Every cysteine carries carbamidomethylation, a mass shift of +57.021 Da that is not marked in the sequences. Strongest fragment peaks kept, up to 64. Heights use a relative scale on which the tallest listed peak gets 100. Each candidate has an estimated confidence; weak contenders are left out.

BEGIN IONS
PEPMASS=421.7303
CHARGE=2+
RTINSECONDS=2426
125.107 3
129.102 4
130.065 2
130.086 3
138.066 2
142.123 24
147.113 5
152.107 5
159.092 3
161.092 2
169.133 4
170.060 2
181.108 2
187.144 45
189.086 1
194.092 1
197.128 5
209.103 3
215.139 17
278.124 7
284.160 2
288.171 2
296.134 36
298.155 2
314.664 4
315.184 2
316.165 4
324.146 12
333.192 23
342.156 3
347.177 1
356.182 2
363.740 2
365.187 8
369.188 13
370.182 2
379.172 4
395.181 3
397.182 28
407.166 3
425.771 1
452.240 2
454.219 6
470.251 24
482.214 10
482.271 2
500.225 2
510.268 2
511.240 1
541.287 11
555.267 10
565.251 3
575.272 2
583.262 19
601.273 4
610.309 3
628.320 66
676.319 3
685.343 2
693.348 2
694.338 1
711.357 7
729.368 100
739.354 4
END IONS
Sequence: ITSAHWK [99%]
Molecular formula: C39H59N11O10
Calculated monoisotopic mass: 841.4446 Da
Precursor error: +1.7 ppm
Matched intensity: 77%
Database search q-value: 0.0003
Observed mass: 841.446 Da
Ions assigned:
m/z 129.102: y1-H2O
m/z 130.086: y1-NH3
m/z 147.113: y1
m/z 159.092: imm W
m/z 161.092: internal TS-CO
m/z 181.108: internal AH-CO
m/z 187.144: a2
m/z 189.086: internal TS
m/z 197.128: b2-H2O
m/z 209.103: internal AH
m/z 215.139: b2
m/z 278.124: internal SAH-H2O
m/z 284.160: b3-H2O
m/z 296.134: internal SAH
m/z 314.664: y5^2
m/z 315.184: y2-H2O
m/z 316.165: y2-NH3
m/z 324.146: internal HW
m/z 333.192: y2
m/z 356.182: y6-H2O^2
m/z 365.187: y6^2
m/z 395.181: internal AHW
m/z 397.182: internal TSAH
m/z 452.240: y3-H2O
m/z 470.251: y3
m/z 482.214: internal SAHW
m/z 482.271: a5
m/z 510.268: b5
m/z 541.287: y4
m/z 610.309: y5-H2O
m/z 628.320: y5
m/z 711.357: y6-H2O
m/z 729.368: y6

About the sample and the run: Protein digestion was performed with trypsin. The measurements used Orbitrap Exploris 480 as the mass spectrometer and HCD for fragmentation.